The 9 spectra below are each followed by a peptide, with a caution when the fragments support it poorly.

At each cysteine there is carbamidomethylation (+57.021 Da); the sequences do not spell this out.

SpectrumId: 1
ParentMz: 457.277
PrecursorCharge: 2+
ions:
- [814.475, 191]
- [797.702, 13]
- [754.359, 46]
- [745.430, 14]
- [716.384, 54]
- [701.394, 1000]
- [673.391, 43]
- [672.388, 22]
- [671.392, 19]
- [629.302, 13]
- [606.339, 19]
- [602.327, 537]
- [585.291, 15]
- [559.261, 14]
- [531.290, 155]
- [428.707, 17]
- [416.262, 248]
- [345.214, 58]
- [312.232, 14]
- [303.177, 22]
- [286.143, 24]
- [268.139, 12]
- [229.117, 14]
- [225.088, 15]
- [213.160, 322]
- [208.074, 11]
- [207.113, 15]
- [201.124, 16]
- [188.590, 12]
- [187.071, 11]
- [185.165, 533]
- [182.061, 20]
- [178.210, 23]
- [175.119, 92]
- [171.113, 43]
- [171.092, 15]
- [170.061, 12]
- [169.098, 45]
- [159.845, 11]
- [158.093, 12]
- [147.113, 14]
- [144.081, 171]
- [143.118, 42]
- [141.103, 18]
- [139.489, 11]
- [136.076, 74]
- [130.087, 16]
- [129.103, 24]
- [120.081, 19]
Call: VLVADLQR
P(correct): 99%
Calculated mass: 912.5393 Da; Explained intensity: 78%; Cleavages seen: 7 of 7; Precursor neutral mass: 912.539 Da; Stretches of unproven order: none
Peak annotations:
701.394  y6
602.327  y5
185.165  a2
213.160  b2
416.262  y3
814.475  y7
531.290  y4
175.119  y1
171.113  int VA
143.118  int VA-CO
303.177  y2
201.124  int DL-CO
229.117  int DL
158.093  y1-NH3
187.071  int AD

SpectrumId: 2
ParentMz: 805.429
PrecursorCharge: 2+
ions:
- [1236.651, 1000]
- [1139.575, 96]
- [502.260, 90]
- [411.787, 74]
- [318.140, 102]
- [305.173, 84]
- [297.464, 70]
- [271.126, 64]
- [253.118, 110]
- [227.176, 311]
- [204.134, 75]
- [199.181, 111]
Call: LLM[Oxidation]PDSLSTLTAFGK
P(correct): 90%
Calculated mass: 1608.8433 Da; Explained intensity: 73%; Cleavages seen: 4 of 14; Precursor neutral mass: 1608.843 Da; Stretches of unproven order: D5-F13, G14-K15
Peak annotations:
1236.651  y12
227.176  b2
199.181  a2
1139.575  y11
204.134  y2

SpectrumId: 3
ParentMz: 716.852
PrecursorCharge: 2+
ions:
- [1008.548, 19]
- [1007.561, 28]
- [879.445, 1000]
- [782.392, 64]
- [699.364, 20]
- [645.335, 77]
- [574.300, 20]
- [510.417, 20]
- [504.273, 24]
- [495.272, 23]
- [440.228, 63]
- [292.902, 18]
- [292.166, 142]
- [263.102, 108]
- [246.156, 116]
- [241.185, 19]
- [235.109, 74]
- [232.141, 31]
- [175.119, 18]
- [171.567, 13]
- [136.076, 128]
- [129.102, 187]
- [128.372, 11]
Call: DFYKPHANVEGR
P(correct): 99%
Calculated mass: 1431.6895 Da; Explained intensity: 80%; Cleavages seen: 8 of 11; Precursor neutral mass: 1431.689 Da; Stretches of unproven order: D1-F2, N8-E10
Peak annotations:
879.445  y8
292.166  int YK
136.076  immonium Y
263.102  b2
645.335  y6
235.109  a2
782.392  y7
440.228  y8^2
232.141  y2
504.273  y9^2
495.272  y9-H2O^2
574.300  y5
175.119  y1

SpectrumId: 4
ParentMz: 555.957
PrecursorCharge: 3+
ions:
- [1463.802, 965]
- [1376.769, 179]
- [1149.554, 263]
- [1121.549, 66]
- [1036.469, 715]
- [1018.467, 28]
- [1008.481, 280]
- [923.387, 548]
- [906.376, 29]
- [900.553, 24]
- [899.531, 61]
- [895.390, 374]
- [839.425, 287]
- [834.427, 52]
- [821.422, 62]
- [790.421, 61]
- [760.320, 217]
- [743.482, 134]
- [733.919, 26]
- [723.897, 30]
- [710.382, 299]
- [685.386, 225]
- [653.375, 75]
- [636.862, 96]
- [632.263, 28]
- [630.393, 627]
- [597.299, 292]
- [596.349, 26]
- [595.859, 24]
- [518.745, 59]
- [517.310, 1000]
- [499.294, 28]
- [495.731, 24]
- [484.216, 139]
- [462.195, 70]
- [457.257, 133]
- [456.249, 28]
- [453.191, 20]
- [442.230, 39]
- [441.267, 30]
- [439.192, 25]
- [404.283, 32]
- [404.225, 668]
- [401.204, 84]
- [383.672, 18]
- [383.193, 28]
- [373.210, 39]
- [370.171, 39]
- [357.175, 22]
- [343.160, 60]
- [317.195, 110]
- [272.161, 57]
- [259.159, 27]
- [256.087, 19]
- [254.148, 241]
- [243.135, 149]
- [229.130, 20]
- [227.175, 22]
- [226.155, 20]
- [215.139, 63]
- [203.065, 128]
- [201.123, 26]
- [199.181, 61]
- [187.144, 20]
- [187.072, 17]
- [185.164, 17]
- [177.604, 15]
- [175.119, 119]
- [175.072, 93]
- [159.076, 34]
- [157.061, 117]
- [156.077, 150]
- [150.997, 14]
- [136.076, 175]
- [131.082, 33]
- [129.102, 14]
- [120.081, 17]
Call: SDSADRQYLILSAAR
P(correct): 99%
Calculated mass: 1664.8482 Da; Explained intensity: 69%; Cleavages seen: 12 of 14; Precursor neutral mass: 1664.849 Da; Stretches of unproven order: S1-D2
Peak annotations:
517.310  y5
1463.802  y13
1036.469  b9
404.225  y4
630.393  y6
923.387  b8
895.390  a8
1008.481  a9
1149.554  b10
760.320  b7
1376.769  y12
136.076  immonium Y
743.482  y7
203.065  b2
175.119  y1
317.195  y3
175.072  a2
653.375  y11^2
462.195  b8^2
199.181  int LI-CO
518.745  b9^2
272.161  int LSA
159.076  int SA
131.082  int SA-CO
723.897  y13-NH3^2
1018.467  b9-H2O
632.263  b6
499.294  y5-H2O
259.159  y5^2
201.123  int LS
595.859  y10^2
227.175  int LI
453.191  b8-H2O^2
229.130  y2-NH3
187.072  int AD

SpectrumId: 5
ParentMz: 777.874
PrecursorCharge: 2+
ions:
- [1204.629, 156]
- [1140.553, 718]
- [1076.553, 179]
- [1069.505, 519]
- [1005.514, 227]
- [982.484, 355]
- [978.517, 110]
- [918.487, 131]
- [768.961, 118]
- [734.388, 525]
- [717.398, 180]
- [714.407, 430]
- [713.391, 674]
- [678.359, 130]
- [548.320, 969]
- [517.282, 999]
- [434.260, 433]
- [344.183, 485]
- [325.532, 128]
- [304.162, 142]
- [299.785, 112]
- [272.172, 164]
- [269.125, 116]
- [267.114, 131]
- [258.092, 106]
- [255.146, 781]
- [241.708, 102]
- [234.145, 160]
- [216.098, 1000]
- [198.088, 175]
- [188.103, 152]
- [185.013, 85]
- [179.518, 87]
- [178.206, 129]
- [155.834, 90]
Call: NTAQASSNSM[Oxidation]ISISK
P(correct): 90%
Calculated mass: 1553.7355 Da; Explained intensity: 38%; Cleavages seen: 6 of 14; Precursor neutral mass: 1553.733 Da; Stretches of unproven order: N1-T2, A3-Q4, S7-I11, S12-I13, S14-K15
Peak annotations:
216.098  b2
1140.553  y11
1069.505  y10
434.260  y4
982.484  y9
1005.514  y10-CH4SO
1076.553  y11-CH4SO
198.088  b2-H2O
234.145  y2
188.103  a2
918.487  y9-CH4SO
269.125  b3-H2O

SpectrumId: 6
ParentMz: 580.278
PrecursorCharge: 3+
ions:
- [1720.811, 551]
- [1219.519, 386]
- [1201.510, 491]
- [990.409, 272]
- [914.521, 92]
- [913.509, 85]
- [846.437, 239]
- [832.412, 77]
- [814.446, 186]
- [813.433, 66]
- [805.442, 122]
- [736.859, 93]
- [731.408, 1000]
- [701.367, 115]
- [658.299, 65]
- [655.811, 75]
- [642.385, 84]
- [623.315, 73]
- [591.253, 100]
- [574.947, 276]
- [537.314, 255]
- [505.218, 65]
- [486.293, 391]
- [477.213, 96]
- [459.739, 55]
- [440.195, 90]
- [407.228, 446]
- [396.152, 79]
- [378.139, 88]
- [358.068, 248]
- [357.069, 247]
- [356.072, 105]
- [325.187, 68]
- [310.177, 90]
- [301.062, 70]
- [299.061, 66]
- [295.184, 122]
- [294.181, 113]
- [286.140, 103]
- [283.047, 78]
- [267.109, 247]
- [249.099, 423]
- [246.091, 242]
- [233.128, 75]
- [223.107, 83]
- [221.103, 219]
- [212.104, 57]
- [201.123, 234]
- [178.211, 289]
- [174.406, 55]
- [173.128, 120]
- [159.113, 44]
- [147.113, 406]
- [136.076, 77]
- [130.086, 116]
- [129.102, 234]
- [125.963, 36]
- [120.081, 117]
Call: EHEVNFHDPNLPYK
P(correct): 99%
Calculated mass: 1737.8111 Da; Explained intensity: 49%; Cleavages seen: 8 of 13; Precursor neutral mass: 1737.812 Da; Stretches of unproven order: E1-H2, V4-H7, P9-N10
Peak annotations:
731.408  y6
1201.510  b10-H2O
407.228  y3
249.099  b2-H2O
147.113  y1
1219.519  b10
990.409  b8-H2O
267.109  b2
846.437  y7
129.102  y1-H2O
120.081  immonium F
130.086  y1-NH3
591.253  b5-H2O
477.213  b4-H2O
736.859  y12^2
310.177  y2
378.139  b3-H2O
396.152  b3
136.076  immonium Y
325.187  int PNL
212.104  int PN

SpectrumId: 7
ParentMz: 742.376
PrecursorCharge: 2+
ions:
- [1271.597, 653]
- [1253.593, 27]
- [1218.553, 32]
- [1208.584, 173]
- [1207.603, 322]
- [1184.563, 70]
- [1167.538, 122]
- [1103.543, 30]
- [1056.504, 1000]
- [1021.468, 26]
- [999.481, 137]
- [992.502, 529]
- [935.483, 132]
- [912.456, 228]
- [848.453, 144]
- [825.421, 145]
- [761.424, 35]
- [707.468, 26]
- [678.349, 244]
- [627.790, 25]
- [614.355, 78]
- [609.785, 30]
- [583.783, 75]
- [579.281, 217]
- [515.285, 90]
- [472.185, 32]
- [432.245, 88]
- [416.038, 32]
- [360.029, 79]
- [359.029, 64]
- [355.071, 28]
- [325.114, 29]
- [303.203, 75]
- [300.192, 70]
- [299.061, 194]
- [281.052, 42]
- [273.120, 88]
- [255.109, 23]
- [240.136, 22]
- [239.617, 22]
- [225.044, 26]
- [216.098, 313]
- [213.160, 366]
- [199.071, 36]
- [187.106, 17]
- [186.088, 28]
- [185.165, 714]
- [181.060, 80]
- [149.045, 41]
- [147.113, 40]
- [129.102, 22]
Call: LVSQGSSFVM[Oxidation]EGVK
P(correct): 99%
Calculated mass: 1482.7388 Da; Explained intensity: 85%; Cleavages seen: 11 of 13; Precursor neutral mass: 1482.737 Da; Stretches of unproven order: L1-V2, G12-V13
Peak annotations:
1056.504  y10
185.165  a2
1271.597  y12
992.502  y10-CH4SO
213.160  b2
1207.603  y12-CH4SO
216.098  int SQ
678.349  y6
912.456  y8
579.281  y5
825.421  y7
848.453  y8-CH4SO
999.481  y9
935.483  y9-CH4SO
1167.538  y11-NH3
515.285  y5-CH4SO
432.245  y4
273.120  int SQG
614.355  y6-CH4SO
303.203  y3
583.783  y11-H2O^2
1184.563  y11
300.192  b3
147.113  y1
761.424  y7-CH4SO
186.088  int QG
1253.593  y12-H2O
627.790  y12-NH3^2
255.109  int SQG-H2O
129.102  y1-H2O
187.106  int VS

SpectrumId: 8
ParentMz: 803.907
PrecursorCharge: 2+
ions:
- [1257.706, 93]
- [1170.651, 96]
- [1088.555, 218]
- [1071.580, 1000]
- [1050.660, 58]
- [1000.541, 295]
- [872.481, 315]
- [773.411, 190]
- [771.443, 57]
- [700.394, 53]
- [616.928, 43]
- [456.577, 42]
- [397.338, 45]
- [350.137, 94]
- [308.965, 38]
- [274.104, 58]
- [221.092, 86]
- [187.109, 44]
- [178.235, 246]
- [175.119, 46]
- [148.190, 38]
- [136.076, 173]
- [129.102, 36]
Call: YGESVAQVEELINR
P(correct): 99%
Calculated mass: 1605.7999 Da; Explained intensity: 71%; Cleavages seen: 8 of 13; Precursor neutral mass: 1605.799 Da; Stretches of unproven order: Y1-G2, E9-N13
Peak annotations:
1071.580  y9
872.481  y7
1000.541  y8
773.411  y6
136.076  immonium Y
1170.651  y10
350.137  b3
221.092  b2
274.104  int GES
175.119  y1
187.109  int SV

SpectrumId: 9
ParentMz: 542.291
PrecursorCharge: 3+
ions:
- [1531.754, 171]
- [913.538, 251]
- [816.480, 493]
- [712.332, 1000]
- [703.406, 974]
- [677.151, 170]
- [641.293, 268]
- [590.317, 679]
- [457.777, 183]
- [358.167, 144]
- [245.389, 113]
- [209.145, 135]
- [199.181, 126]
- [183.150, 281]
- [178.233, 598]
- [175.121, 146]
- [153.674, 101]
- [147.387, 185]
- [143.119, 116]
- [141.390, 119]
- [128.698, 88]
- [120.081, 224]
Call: KDSYFAPIISQLDK
P(correct): 50%
Competing matches: KDSYFAPILSQLDK [35%]
These differ only by I and L, which have the same mass.
Precursor neutral mass: 1623.851 Da
Peak annotations (best match):
712.332  b6
703.406  y6
590.317  y5
816.480  y7
641.293  b5
913.538  y8
120.081  immonium F

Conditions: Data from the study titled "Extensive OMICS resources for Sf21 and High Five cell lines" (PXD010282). The study covers Spodoptera frugiperda and Trichoplusia ni. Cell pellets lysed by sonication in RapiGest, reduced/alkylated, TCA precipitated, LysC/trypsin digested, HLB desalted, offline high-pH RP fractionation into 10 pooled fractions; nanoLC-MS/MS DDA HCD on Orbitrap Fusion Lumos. The digestion used trypsin. Note that fragments of known charge are reported as if singly charged.